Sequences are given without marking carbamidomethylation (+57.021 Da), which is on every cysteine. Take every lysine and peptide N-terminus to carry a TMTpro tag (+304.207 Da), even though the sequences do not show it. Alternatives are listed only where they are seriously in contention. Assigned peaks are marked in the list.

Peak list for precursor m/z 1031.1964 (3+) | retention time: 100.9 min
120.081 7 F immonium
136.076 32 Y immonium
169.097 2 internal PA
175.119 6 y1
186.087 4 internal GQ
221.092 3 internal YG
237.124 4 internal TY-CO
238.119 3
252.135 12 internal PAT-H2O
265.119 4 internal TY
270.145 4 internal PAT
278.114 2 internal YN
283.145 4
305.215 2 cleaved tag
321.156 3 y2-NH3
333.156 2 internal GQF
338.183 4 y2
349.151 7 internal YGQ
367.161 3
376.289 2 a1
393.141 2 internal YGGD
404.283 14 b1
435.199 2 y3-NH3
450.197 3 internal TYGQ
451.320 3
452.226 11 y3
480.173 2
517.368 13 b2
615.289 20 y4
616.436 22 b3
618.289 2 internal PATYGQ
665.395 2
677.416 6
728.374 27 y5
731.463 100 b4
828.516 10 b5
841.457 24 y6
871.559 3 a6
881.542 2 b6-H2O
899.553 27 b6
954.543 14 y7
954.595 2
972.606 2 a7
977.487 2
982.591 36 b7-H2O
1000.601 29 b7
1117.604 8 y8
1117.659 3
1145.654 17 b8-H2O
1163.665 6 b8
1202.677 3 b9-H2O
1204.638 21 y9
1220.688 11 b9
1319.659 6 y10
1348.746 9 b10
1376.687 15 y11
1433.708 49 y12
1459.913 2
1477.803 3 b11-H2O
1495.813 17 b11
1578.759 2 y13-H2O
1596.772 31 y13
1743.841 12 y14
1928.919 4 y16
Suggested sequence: VLVDPATYGQFYGGDSYIILYNYR
Estimated confidence: near certain, 99%
Alternatives: n/a
Modifications: only the fixed ones
Explained intensity: 95%
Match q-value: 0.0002
Protein: Gelsolin (Gsn, Q68FP1)
Residues: 456-479
Precursor neutral mass: 3090.567 Da

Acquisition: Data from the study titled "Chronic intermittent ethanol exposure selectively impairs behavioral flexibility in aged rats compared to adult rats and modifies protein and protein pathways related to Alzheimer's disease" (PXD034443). Species: Rattus norvegicus. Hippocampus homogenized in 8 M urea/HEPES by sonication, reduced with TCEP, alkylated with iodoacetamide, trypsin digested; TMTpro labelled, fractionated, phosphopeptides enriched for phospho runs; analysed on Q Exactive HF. Conditions of this sample: material: hippocampus; time: young adult (8 weeks old at start); tmt mix: ethanol gavage and water gavage rats; fraction: 11. The proteins were cleaved with trypsin. The peptides were measured on Q Exactive HF.